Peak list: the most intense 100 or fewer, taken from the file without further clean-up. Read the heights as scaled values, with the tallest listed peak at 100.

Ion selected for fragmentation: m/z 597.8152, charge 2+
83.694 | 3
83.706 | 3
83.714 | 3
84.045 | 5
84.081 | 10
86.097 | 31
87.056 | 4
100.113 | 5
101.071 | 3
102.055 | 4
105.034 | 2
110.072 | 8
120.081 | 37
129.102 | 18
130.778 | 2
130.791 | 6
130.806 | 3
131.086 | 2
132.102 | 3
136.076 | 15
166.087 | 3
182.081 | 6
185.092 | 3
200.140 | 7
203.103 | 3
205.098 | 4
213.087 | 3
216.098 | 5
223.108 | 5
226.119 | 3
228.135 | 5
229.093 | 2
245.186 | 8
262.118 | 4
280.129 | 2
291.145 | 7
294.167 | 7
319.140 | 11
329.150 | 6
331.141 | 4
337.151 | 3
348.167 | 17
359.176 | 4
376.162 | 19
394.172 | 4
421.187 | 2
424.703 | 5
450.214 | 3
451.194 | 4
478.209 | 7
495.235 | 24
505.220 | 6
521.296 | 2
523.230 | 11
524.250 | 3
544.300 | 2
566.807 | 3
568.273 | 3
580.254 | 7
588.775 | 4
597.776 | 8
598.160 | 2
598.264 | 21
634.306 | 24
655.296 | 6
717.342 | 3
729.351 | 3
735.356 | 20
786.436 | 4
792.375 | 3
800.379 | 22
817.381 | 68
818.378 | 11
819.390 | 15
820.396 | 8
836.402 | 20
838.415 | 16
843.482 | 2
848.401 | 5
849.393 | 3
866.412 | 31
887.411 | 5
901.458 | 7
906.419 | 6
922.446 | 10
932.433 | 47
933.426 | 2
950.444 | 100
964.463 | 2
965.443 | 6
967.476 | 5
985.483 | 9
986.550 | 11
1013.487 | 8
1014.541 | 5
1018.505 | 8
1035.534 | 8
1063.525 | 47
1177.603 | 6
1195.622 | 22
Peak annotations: 950.444 (b8), 932.433 (b8-H2O), 1063.525 (b9), 86.097 (L/I immonium), 634.306 (b5), 836.402 (b7), 735.356 (b6), 922.446 (a8), 245.186 (y2), 1035.534 (a9), 110.072 (H immonium), 901.458 (y8), 294.167 (b2), 84.045 (Q-NH3 immonium), 786.436 (y7), 87.056 (N immonium), 359.176 (b6-H2O 2+), 717.342 (b6-H2O), 132.102 (y1), 101.071 (Q immonium), 544.300 (y5-NH3)
Possible sequences:
- RHDPQTTNLL | 99%
PTMs: none
Cleavages seen: 7 of 9
Source protein: CD81 antigen (CD81, P60033)
Position in protein: 36-45
Species: Homo sapiens
Measured neutral mass: 1193.616 Da

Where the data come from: The sample was taken from Homo sapiens. Experimental condition: material: lung tumor tissue; clinical group: non-small cell lung carcinoma; extract: MHC class I immunoprecipitation (W6/32), eluted peptides. Digestion protocol: none (no protease). Measured on orbitrap.